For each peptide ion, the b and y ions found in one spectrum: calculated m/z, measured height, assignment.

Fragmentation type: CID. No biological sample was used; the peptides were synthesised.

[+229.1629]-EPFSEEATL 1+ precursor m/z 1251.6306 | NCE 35
359.2128:8 [b_1] | 456.2656:2 [b_2] | 562.2719:1 [y_5] | 603.3340:11 [b_3] | 690.3660:15 [b_4] | 819.4086:43 [b_5] | 893.4251:42 [y_8] | 948.4512:94 [b_6] | 1019.4883:100 [b_7] | 1120.5360:89 [b_8]

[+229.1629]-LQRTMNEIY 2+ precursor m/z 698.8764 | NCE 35
295.1652:1 [y_2] | 343.2543:3 [b_1] | 430.2547:1 [b_5^2] | 471.3128:3 [b_2] | 487.2762:5 [b_6^2] | 538.2507:14 [y_4] | 551.7975:100 [b_7^2] | 608.3395:41 [b_8^2] | 627.4139:2 [b_3] | 669.2913:2 [y_5]
859.5021:2 [b_5] | 926.4400:1 [y_7] | 973.5450:2 [b_6] | 1054.4987:7 [y_8] | 1102.5876:5 [b_7] | 1215.6718:1 [b_8]

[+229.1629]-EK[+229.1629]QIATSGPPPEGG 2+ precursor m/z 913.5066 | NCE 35
359.1561:14 [y_4] | 456.2089:42 [y_5] | 553.2617:48 [y_6] | 608.8687:10 [b_7^2] | 610.2831:16 [y_7] | 637.3795:28 [b_8^2] | 685.9058:44 [b_9^2] | 697.3151:9 [y_8] | 716.4707:10 [b_2] | 734.4322:39 [b_10^2]
782.9586:20 [b_11^2] | 798.3629:9 [y_9] | 844.5293:18 [b_3] | 847.4799:100 [b_12^2] | 869.4000:21 [y_10] | 875.9906:30 [b_13^2] | 957.6133:14 [b_4] | 982.4840:2 [y_11] | 1028.6505:26 [b_5] | 1129.6981:19 [b_6]
1216.7301:18 [b_7] | 1273.7516:62 [b_8] | 1370.8044:7 [b_9] | 1467.8572:3 [b_10]

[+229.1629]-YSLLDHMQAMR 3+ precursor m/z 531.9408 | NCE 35
175.1190:12 [y_1] | 189.1019:1 [y_3^2] | 253.1312:8 [y_4^2] | 306.1594:4 [y_2] | 318.6515:5 [y_5^2] | 377.1966:22 [y_3] | 387.1809:66 [y_6^2] | 444.6944:24 [y_7^2] | 480.2656:85 [b_2] | 501.2364:38 [y_8^2]
505.2551:100 [y_4] | 545.2836:18 [b_7^2] | 557.7784:13 [y_9^2] | 593.3496:22 [b_3] | 601.2944:20 [y_10^2] | 609.3129:22 [b_8^2] | 636.2956:54 [y_5] | 644.8315:20 [b_9^2] | 706.4337:20 [b_4] | 710.3517:11 [b_10^2]
773.3546:13 [y_6] | 821.4606:78 [b_5] | 888.3815:12 [y_7] | 958.5195:1 [b_6]